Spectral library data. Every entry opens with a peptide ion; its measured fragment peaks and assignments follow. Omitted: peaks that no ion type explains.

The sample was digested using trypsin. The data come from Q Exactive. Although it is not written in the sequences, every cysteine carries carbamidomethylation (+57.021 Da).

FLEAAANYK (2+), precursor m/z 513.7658
120.0810 | 100 "immonium F";
129.1024 | 18 "y1-H2O";
130.0864 | 6 "y1-NH3";
136.0759 | 19 "immonium Y";
143.0811 | 3 "int. AA";
147.1128 | 11 "y1";
186.0875 | 3 "int. AN";
215.1388 | 7 "int. LE-CO";
233.1648 | 53 "a2";
243.1336 | 6 "int. LE";
257.1252 | 3 "int. AAN";
261.1599 | 11 "b2";
272.1253 | 4 "int. EAA";
310.1747 | 7 "y2";
407.1938 | 5 "y3-NH3";
424.2182 | 7 "y3";
495.2557 | 6 "y4";
566.2955 | 7 "y5";
637.3306 | 10 "y6";
748.3649 | 5 "y7-H2O";
766.3746 | 17 "y7"
Estimated probability: 0.99

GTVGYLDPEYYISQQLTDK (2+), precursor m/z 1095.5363
129.1024 | 16 "y1-H2O";
136.0757 | 54 "immonium Y";
147.1128 | 16 "y1";
193.0974 | 33 "int. GY-CO";
221.0924 | 39 "int. GY";
227.1032 | 29 "int. PE";
240.1346 | 32 "b3-H2O";
262.1397 | 13 "y2";
297.1556 | 19 "b4-H2O";
315.1664 | 30 "b4";
320.1607 | 28 "int. VGY";
334.1772 | 25 "int. GYL";
363.1877 | 25 "y3";
392.1808 | 12 "int. YLD";
449.2034 | 19 "int. GYLD";
450.2375 | 26 "a5";
460.2190 | 45 "b5-H2O";
476.2694 | 14 "y4";
478.2299 | 17 "b5";
553.2285 | 13 "int. PEYY";
573.3040 | 30 "b6-H2O";
587.3029 | 12 "y5-NH3";
604.3269 | 18 "y5";
666.3168 | 16 "int. PEYYI";
732.3845 | 13 "y6";
819.4199 | 66 "y7";
932.5063 | 31 "y8";
1258.6354 | 24 "y10";
1484.7313 | 100 "y12";
1599.7566 | 30 "y13"
Estimated probability: 0.99

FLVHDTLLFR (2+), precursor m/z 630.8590
110.0717 | 56 "immonium H";
120.0811 | 100 "immonium F";
158.0922 | 6 "y1-NH3";
175.1191 | 55 "y1";
209.1403 | 6 "int. VH-CO";
233.1651 | 59 "a2";
237.1349 | 16 "int. VH";
253.0931 | 15 "int. HD";
261.1598 | 44 "b2";
322.1874 | 6 "y2";
451.2467 | 8 "y7++";
649.4039 | 27 "y5";
764.4316 | 48 "y6";
901.4911 | 33 "y7";
1000.5598 | 16 "y8"
Estimated probability: 0.99

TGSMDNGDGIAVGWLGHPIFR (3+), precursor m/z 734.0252
110.0716 | 18 "immonium H";
131.0816 | 21 "a2";
143.1181 | 13 "int. GI-CO";
159.0765 | 52 "b2";
159.0918 | 54 "immonium W";
171.1132 | 22 "int. GI";
175.1192 | 26 "y1";
183.1493 | 66 "int. PI-CO";
191.0851 | 21 "int. SM-CO";
211.1443 | 52 "int. PI";
219.0806 | 12 "int. SM";
228.0979 | 30 "b3-H2O";
244.1084 | 15 "int. GW";
246.1085 | 72 "b3";
532.3242 | 100 "y4";
669.3861 | 24 "y5";
726.4053 | 88 "y6";
839.4872 | 37 "y7";
1025.5725 | 16 "y8";
1082.5906 | 81 "y9";
1181.6586 | 29 "y10";
1252.6958 | 36 "y11"
Estimated probability: 0.99